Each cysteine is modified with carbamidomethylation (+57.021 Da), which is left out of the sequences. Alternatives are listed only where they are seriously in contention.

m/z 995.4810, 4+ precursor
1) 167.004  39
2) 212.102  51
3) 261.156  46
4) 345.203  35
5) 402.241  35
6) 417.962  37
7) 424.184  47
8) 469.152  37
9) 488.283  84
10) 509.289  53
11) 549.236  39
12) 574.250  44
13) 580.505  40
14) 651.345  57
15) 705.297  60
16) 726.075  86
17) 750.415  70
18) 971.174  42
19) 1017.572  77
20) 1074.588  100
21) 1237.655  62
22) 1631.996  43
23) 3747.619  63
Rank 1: YM[Oxidation]GSHIPESPLQFYVNYPNSGSVSAYGPGLVYGVANK
Probability: 60%
Other possibilities: none found
Labelled peaks:
m/z 212.102: int(PN)
m/z 261.156: y2
m/z 488.283: y5
m/z 509.289: y10²⁺
m/z 549.236: b10-H2O²⁺
m/z 651.345: y6
m/z 705.297: b6
m/z 750.415: y7
m/z 1017.572: y10
m/z 1074.588: y11
m/z 1237.655: y12

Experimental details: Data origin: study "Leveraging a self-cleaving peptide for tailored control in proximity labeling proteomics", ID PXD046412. Source species: Homo sapiens. The sample: material: cells; extract: streptavidin pull-down of biotinylated proteins. enzyme=trypsin. These spectra were measured on Q Exactive HF. The software merged each recognised isotope cluster into one peak at charge 1.